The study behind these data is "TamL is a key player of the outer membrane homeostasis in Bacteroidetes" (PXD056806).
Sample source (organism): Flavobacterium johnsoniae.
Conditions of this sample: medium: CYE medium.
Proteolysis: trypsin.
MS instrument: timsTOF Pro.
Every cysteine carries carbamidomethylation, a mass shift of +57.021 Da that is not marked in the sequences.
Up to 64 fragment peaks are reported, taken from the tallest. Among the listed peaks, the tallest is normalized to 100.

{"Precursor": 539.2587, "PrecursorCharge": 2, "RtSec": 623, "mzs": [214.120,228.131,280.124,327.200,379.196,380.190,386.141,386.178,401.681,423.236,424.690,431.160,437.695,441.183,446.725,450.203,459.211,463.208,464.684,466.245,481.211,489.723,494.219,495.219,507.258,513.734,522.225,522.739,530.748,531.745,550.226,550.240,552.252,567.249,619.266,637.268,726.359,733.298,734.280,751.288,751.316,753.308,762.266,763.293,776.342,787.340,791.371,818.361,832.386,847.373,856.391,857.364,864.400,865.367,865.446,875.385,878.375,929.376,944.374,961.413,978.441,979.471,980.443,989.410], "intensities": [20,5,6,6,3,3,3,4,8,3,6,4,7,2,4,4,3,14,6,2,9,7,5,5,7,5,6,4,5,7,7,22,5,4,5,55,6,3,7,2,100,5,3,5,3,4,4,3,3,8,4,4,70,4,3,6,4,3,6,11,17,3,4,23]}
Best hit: VNLNSSCQR (99%)
Modified residues: only the fixed ones | Molecular formula: C41H72N16O16S | Calculated mass: 1076.5033 Da | Precursor mass error: -0.4 ppm | Share of listed intensity explained: 61% | Bond coverage: 6 of 8 | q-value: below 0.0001 | Stretches of unproven order: C7-R9
Assigned peaks: 463.208 -> y3, 550.240 -> y4, 637.268 -> y5, 751.316 -> y6, 864.400 -> y7, 978.441 -> y8, 489.723 -> y8^2, 214.120 -> b2, 327.200 -> b3, 619.266 -> y5-H2O, 733.298 -> y6-H2O, 734.280 -> y6-NH3, 847.373 -> y7-NH3, 961.413 -> y8-NH3, 481.211 -> y8-NH3^2, 423.236 -> b4-H2O, 530.748 -> p-NH3^2